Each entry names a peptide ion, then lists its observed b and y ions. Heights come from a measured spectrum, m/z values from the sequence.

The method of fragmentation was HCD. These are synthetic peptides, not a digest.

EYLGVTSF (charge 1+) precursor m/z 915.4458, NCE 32
[166.086,0.19] [y1]
[253.118,0.44] [y2]
[293.113,1.00] [b2]
[354.166,0.31] [y3]
[406.197,0.28] [b3]
[463.219,0.73] [b4]
[562.287,0.21] [b5]
[623.340,0.11] [y6]
[663.335,0.07] [b6]

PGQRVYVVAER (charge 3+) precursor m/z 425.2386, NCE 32
[155.081,0.03] [b2]
[175.119,0.19] [y1]
[220.124,0.06] [b4^2]
[269.658,0.05] [b5^2]
[304.162,0.03] [y2]
[351.190,0.09] [b6^2]
[375.199,0.20] [y3]
[400.724,0.05] [b7^2]
[439.241,0.04] [b4]
[474.267,0.31] [y4]
[496.288,0.03] [y8^2]
[538.310,0.06] [b5]
[560.317,0.12] [y9^2]
[573.336,0.14] [y5]
[588.828,1.00] [y10^2]
[701.373,0.13] [b6]
[736.399,0.08] [y6]
[800.441,0.10] [b7]
[835.467,0.05] [y7]

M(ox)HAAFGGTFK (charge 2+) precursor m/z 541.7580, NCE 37
[147.113,0.74] [y1]
[285.102,1.00] [b2]
[294.181,0.65] [y2]
[356.139,0.49] [b3]
[395.229,0.16] [y3]
[427.176,0.19] [b4]
[452.250,0.14] [y4]
[468.240,0.42] [y9^2]
[509.272,0.37] [y5]
[574.244,0.09] [b5]
[631.266,0.04] [b6]
[656.340,0.30] [y6]
[688.287,0.05] [b7]
[727.377,0.42] [y7]
[789.335,0.05] [b8]
[798.414,0.72] [y8]
[935.473,0.07] [y9]

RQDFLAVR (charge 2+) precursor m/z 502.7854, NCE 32
[175.119,1.00] [y1]
[274.187,0.04] [y2]
[285.167,0.06] [b2]
[330.677,0.04] [b5^2]
[345.224,0.06] [y3]
[366.195,0.05] [b6^2]
[400.194,0.59] [b3]
[415.730,0.02] [b7^2]
[458.309,0.05] [y4]
[547.262,0.16] [b4]
[605.377,0.54] [y5]
[660.346,0.21] [b5]
[720.404,0.15] [y6]
[731.383,0.48] [b6]
[830.452,0.26] [b7]
[848.462,0.25] [y7]

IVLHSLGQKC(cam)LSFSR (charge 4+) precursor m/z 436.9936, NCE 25
[175.119,0.12] [y1]
[213.160,0.18] [b2]
[232.155,0.02] [b4^2]
[262.151,0.05] [y2]
[385.187,0.07] [y6^2]
[409.219,0.25] [y3]
[417.241,0.57] [b11^3]
[449.234,0.10] [y7^2]
[463.303,0.02] [b4]
[473.910,0.51] [y12^3]
[496.251,0.26] [y4]
[511.605,0.88] [y13^3]
[541.774,0.24] [y9^2]
[544.628,1.00] [y14^3]
[550.335,0.08] [b5]
[568.816,0.05] [b10^2]
[598.316,0.12] [y10^2]
[609.336,0.19] [y5]
[641.832,0.55] [y11^2]
[710.362,0.22] [y12^2]
[766.904,0.02] [y13^2]
[769.366,0.16] [y6]
[848.499,0.02] [b8]
[897.461,0.03] [y7]

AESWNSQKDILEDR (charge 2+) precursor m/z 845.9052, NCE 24
[175.119,0.38] [y1]
[290.146,0.25] [y2]
[419.188,0.12] [y3]
[532.273,0.25] [y4]
[609.310,0.12] [y10^2]
[645.357,0.25] [y5]
[702.349,0.25] [y11^2]
[745.865,1.00] [y12^2]
[760.384,0.25] [y6]
[888.479,0.25] [y7]
[1046.454,0.12] [b9]
[1103.569,0.25] [y9]
[1217.612,0.12] [y10]